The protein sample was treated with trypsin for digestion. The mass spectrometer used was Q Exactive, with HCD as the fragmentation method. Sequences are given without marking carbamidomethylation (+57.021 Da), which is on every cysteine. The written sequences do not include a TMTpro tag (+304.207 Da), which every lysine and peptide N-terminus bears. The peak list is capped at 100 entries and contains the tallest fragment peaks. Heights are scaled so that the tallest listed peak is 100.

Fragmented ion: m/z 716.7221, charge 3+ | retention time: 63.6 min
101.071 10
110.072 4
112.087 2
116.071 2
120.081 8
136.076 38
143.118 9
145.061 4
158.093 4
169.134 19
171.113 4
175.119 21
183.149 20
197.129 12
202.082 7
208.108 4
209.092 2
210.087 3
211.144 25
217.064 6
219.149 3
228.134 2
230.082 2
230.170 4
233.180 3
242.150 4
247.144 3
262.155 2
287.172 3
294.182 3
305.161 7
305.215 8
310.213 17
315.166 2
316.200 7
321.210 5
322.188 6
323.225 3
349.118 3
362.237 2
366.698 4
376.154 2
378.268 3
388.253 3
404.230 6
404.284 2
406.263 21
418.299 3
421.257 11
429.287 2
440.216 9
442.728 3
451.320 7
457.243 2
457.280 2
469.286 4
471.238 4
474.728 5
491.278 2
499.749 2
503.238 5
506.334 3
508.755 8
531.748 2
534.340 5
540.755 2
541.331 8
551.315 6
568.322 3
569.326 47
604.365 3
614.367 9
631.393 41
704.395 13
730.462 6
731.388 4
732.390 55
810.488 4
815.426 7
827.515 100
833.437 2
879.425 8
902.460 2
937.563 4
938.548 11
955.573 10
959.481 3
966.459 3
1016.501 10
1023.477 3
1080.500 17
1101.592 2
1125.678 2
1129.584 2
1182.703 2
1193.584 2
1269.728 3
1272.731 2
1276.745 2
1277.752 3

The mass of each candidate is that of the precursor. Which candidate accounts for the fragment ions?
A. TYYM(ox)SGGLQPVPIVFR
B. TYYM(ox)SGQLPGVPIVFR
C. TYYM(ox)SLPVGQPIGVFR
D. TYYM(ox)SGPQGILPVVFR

A, namely TYYM(ox)SGGLQPVPIVFR.

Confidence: 99%
Peak identities:
- 101.071: imm Q
- 112.087: imm R-NH3
- 120.081: imm F
- 136.076: imm Y
- 143.118: internal GL-CO
- 145.061: internal SG
- 158.093: y(1)-NH3
- 169.134: internal PV-CO
- 171.113: internal GL
- 175.119: y(1)
- 183.149: internal PI-CO
- 197.129: internal PV
- 202.082: internal SGG
- 211.144: internal PI
- 219.149: internal VF-CO
- 228.134: internal GGL
- 242.150: internal LQ
- 247.144: internal VF
- 294.182: internal PVP
- 305.161: y(2)-NH3
- 305.215: cleaved tag
- 310.213: internal VPI
- 315.166: internal SGGL
- 316.200: y(5)++
- 322.188: y(2)
- 349.118: internal M(ox)SGG
- 378.268: a(1)
- 404.230: y(3)-NH3
- 406.263: b(1)
- 421.257: y(3)
- 457.280: internal PIVF
- 506.334: internal PVPIV
- 534.340: y(4)
- 541.331: a(2)
- 551.315: b(2)-H2O
- 569.326: b(2)
- 614.367: y(5)-NH3
- 631.393: y(5)
- 704.395: a(3)
- 730.462: y(6)
- 732.390: b(3)
- 810.488: y(7)-NH3
- 815.426: b(4)-CH4SO
- 827.515: y(7)
- 879.425: b(4)
- 902.460: b(5)-CH4SO
- 938.548: y(8)-NH3
- 955.573: y(8)
- 959.481: b(6)-CH4SO
- 966.459: b(5)
- 1016.501: b(7)-CH4SO
- 1023.477: b(6)
- 1080.500: b(7)
- 1125.678: y(10)
- 1129.584: b(8)-CH4SO
- 1182.703: y(11)
- 1193.584: b(8)
- 1269.728: y(12)